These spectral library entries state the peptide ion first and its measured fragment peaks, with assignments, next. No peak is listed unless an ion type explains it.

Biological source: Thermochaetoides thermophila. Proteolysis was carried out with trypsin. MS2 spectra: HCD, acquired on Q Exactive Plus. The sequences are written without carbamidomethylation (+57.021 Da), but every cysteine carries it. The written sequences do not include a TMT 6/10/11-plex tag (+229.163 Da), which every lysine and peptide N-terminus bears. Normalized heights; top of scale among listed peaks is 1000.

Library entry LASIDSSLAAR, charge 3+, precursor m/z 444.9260
147.076|23 = SS-28 internal
157.060|26 = SS-18 internal
158.092|65 = y1-17
173.128|73 = SI-28 internal
175.071|52 = SS internal
175.119|188 = y1
185.128|22 = LA internal
201.123|38 = SI internal
229.117|24 = ID internal
229.129|63 = y2-17
230.170|102 = cleaved tag
246.155|86 = y2
300.166|62 = y3-17
315.258|51 = a1
317.192|406 = y3
343.253|142 = b1
386.295|31 = a2
414.290|286 = b2
430.276|300 = y4
473.327|114 = a3
483.312|231 = b3-18
501.322|1000 = b3
517.308|259 = y5
586.332|38 = y6-18
586.411|68 = a4
596.396|56 = b4-18
604.340|335 = y6
614.406|188 = b4
701.356|112 = y7-18
719.367|327 = y7
729.433|271 = b5
798.455|59 = b6-18
816.465|47 = b6
885.487|82 = b7-18
903.498|35 = b7
ID confidence: 99%